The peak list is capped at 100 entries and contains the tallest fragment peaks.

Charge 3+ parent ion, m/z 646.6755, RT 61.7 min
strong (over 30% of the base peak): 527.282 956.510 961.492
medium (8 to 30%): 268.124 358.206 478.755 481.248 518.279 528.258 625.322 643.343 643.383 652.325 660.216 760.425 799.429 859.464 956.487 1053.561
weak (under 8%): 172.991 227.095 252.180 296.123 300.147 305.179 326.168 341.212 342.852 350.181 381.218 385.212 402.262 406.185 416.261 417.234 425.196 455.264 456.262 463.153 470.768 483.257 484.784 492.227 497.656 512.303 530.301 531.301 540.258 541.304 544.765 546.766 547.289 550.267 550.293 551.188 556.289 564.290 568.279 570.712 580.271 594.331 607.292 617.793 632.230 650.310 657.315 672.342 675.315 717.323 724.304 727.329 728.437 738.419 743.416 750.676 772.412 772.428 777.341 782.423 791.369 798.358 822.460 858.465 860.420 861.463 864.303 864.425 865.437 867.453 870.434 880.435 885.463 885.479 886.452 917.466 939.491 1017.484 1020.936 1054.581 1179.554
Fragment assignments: b3 = 358.21, y3-17 = 385.21, b4 = 455.26, y8(2+) = 478.76, y9-18(2+) = 518.28, y9(2+) = 527.28, y4 = 530.30, b6-18 = 625.32, b6 = 643.34, y5 = 643.38, internal PPSELQ = 652.33, b7-18 = 738.42, y6 = 772.43, y7 = 859.46, b8-18 = 867.45, b8 = 885.48, y8-17 = 939.49, y8 = 956.51, y9 = 1053.56
Likeliest peptide: PLFPTSLEPPSELQVQR, confident
Chemical formula: C88H140N22O27; Explained intensity: 39%; Cleavages seen: 9 of 16; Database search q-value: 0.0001; Precursor neutral mass: 1937.005 Da; Order not fixed by the main ion series: P1-F3, T5-S6, L7-E8, Q14-R17

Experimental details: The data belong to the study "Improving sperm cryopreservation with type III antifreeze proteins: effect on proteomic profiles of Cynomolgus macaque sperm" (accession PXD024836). Sample conditions: organism: Macaca fascicularis; material: sperm. The protein sample was treated with trypsin for digestion. Tandem mass spectra were obtained on timsTOF Pro.